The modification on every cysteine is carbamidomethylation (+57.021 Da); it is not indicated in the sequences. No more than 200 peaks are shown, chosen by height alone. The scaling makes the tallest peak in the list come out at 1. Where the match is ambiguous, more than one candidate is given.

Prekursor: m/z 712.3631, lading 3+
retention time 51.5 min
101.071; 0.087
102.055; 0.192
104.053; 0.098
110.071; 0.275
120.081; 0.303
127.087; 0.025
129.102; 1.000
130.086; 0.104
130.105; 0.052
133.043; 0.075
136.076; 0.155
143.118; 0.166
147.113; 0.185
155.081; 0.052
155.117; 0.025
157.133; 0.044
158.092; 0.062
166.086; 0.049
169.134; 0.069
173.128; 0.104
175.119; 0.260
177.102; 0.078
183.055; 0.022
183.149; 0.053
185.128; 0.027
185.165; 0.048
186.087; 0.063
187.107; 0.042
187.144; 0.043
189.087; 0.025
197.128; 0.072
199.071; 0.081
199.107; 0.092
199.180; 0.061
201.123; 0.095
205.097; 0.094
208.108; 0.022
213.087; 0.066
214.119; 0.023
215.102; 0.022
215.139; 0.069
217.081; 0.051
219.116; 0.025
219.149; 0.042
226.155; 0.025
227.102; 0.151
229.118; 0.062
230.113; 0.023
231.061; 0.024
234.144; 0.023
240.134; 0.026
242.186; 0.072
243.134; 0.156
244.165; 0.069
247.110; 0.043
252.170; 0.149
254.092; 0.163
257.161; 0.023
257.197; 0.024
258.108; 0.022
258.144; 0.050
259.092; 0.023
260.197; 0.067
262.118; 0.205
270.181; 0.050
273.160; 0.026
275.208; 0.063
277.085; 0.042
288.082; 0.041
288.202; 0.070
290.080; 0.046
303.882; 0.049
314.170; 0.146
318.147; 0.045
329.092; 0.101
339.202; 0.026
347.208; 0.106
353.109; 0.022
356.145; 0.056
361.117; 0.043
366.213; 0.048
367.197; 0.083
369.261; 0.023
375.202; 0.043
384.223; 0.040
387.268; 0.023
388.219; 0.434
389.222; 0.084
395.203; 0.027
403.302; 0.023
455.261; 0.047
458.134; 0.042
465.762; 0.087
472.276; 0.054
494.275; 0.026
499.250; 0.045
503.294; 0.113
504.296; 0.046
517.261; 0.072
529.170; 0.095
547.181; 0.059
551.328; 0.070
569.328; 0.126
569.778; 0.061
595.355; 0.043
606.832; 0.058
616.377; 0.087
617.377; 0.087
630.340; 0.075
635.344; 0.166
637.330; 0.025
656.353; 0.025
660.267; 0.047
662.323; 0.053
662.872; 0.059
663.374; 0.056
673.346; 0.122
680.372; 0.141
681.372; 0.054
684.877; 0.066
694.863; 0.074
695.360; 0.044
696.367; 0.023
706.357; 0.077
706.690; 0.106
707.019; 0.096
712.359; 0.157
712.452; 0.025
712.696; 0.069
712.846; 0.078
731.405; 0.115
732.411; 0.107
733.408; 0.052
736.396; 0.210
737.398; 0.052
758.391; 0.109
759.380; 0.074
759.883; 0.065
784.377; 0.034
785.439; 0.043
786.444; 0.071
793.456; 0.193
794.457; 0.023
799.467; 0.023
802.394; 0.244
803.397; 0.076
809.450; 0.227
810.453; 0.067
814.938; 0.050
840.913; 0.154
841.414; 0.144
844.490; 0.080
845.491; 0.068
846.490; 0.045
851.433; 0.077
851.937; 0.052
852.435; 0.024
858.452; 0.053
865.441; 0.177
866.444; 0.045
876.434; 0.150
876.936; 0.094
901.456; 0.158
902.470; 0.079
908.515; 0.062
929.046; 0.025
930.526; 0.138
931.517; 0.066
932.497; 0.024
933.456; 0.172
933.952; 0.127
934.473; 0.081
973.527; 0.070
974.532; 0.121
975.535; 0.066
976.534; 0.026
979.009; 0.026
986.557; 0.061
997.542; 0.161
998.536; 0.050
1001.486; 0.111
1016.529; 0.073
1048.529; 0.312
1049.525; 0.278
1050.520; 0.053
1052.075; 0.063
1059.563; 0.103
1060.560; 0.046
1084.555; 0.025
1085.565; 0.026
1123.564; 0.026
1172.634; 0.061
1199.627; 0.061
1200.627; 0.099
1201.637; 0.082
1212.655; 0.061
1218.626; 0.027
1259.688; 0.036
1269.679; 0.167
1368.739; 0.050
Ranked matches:
- (fo)-LKNAYEESLEHLETFKR [0.90]
Mods: formylation on the N-terminus
Molecular formula: C95H147N25O31
Calculated monoisotopic mass: 2134.0695 Da
Precursor mass error: -0.9 ppm
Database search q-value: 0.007
Peak labels: [(102.055, "immonium E"), (110.071, "immonium H"), (120.081, "immonium F"), (136.076, "immonium Y"), (158.092, "y1-NH3"), (175.119, "y1"), (242.186, "a2"), (252.170, "b2-H2O"), (270.181, "b2"), (366.213, "b3-H2O"), (367.197, "b3-NH3"), (384.223, "b3"), (455.261, "b4"), (465.762, "y7++"), (551.328, "y4"), (630.340, "y10++"), (680.372, "y5"), (681.372, "y5 iso1"), (694.863, "y11++"), (695.360, "y11++ iso1"), (706.357, "precursor-H2O+++"), (706.690, "precursor-H2O+++ iso1"), (707.019, "precursor-H2O+++ iso2"), (712.359, "precursor+++"), (712.696, "precursor+++ iso1"), (759.380, "y12++"), (759.883, "y12++ iso1"), (793.456, "y6"), (794.457, "y6 iso1"), (840.913, "y13++"), (841.414, "y13++ iso1"), (876.434, "y14++"), (876.936, "y14++ iso1"), (933.456, "y15++"), (933.952, "y15++ iso1"), (1059.563, "y8"), (1060.560, "y8 iso1"), (1172.634, "y9")]

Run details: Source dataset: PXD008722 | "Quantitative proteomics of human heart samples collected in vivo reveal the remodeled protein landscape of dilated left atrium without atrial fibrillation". The material is from Homo sapiens. Conditions of this sample: material: right atrium biopsy; clinical group: mitral valve regurgitation; fraction: 9. Enzyme: trypsin. The instrument in this experiment was Q Exactive; ions were fragmented by HCD.